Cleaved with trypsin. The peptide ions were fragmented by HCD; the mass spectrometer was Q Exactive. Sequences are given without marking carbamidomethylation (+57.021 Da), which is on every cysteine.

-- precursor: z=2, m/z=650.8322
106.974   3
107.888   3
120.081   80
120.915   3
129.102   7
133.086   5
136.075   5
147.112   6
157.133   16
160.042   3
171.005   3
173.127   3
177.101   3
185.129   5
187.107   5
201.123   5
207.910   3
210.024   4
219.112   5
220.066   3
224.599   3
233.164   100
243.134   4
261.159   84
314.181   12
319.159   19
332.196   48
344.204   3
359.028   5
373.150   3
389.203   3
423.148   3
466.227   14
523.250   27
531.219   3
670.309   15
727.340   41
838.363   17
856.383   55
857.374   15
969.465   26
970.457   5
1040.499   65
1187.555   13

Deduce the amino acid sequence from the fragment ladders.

Since the precursor at m/z 650.8322 has charge 2+, its neutral mass is 1299.650 Da.

y series (read from the C-terminus; start 19.018, water plus a proton):
y1 147.112: +128.094 = K
y3 319.159: +172.047 = possibly D + G (order not shown)
y4 466.227: +147.068 = F
y5 523.250: +57.023 = G
y6 670.309: +147.059 = F
y7 727.340: +57.031 = G
y8 856.383: +129.043 = E
y9 969.465: +113.082 = L/I
y10 1040.499: +71.034 = A
How far from the last y ion to MH+? 260.16 = possibly F + L/I (order not shown)

Series: b; read from: N-terminus; start: a proton (1.007):
b2 261.159: +260.152 = possibly F + L/I (order not shown)
b3 332.196: +71.037 = A

The steps fix [260.152]ALEGFGF[172.047]K, where a mass stands for residues that they leave open. Any L could be I.

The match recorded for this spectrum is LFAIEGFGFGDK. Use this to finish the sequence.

Gap 260.152 -> LF (260.152)
Gap 172.047 -> GD (172.048)
The peptide's calculated mass is 1299.650 Da.

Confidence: 99%
Peak annotations: 147.112 y1; 319.159 y3; 466.227 y4; 523.250 y5; 670.309 y6; 727.340 y7; 856.383 y8; 969.465 y9; 1040.499 y10; 261.159 b2; 332.196 b3; 129.102 y1-H2O; 838.363 y8-H2O; 314.181 b3-H2O; 233.164 a2; 157.133 internal AI-CO; 185.129 internal AI; 219.112 internal FA; 243.134 internal IE; 120.081 F immonium